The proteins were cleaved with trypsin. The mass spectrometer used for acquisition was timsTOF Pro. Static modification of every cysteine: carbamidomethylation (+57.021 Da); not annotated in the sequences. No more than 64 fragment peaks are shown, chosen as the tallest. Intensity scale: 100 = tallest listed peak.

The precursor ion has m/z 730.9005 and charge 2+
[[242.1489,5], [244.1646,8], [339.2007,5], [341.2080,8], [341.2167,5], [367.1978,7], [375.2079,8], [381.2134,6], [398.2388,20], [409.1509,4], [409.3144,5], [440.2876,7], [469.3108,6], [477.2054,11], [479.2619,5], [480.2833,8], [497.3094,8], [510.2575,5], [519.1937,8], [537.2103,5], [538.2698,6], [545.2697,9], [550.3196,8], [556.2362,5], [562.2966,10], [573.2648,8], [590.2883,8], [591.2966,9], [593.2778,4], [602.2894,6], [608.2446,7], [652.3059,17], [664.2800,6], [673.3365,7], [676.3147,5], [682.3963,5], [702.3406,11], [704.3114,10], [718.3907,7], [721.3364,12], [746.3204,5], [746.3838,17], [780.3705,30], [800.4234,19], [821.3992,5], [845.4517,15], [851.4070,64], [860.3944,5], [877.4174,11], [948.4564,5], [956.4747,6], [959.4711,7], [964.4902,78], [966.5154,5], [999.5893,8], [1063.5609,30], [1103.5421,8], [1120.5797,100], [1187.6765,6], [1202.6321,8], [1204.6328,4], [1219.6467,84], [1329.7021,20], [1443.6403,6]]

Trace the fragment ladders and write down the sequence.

The neutral mass of the precursor (m/z 730.9005, 2+) is 1459.786 Da.

y ladder as read from the C-terminus, with water plus a proton (19.018) as the base:
y2 244.1646: +225.1468 = a gap (could be K + P, in either order)
y3 375.2079: +131.0433 = M
y4 538.2698: +163.0619 = Y
y5 652.3059: +114.0361 = N
y6 780.3705: +128.0646 = Q
y7 851.4070: +71.0365 = A
y8 964.4902: +113.0832 = L/I
y9 1063.5609: +99.0707 = V
y10 1120.5797: +57.0188 = G
y11 1219.6467: +99.0670 = V
From: last y ion; to: whole peptide (MH+); difference: 241.15 = a gap (could be L/I + Q, in either order)

b series, reading in from the N-terminus, initial value a proton (1.007):
b2 242.1489: +241.1416 = a gap (could be L/I + Q, in either order)
b3 341.2167: +99.0678 = V
b4 398.2388: +57.0221 = G
b5 497.3094: +99.0706 = V

That gives (241.1416 Da)VGVLAQNYM(225.1468 Da); these steps do not settle the rest. L stands for leucine or isoleucine, which have the same mass.

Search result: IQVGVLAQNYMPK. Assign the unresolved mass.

IQ accounts for the 241.1416 gap (calc. 241.143).
PK accounts for the 225.1468 gap (calc. 225.148).
Whole peptide: calculated 1459.786 Da, measured 1459.786.

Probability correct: 99%
Explained peaks: 244.16 -> y2, 375.21 -> y3, 538.27 -> y4, 652.31 -> y5, 780.37 -> y6, 851.41 -> y7, 964.49 -> y8, 1063.56 -> y9, 1120.58 -> y10, 1219.65 -> y11, 242.15 -> b2, 341.22 -> b3, 398.24 -> b4, 497.31 -> b5, 1103.54 -> y10-NH3, 1202.63 -> y11-NH3, 381.21 -> b4-NH3, 480.28 -> b5-NH3, 469.31 -> a5, 409.15 -> int NYM, 477.21 -> int AQNY, 537.21 -> int QNYM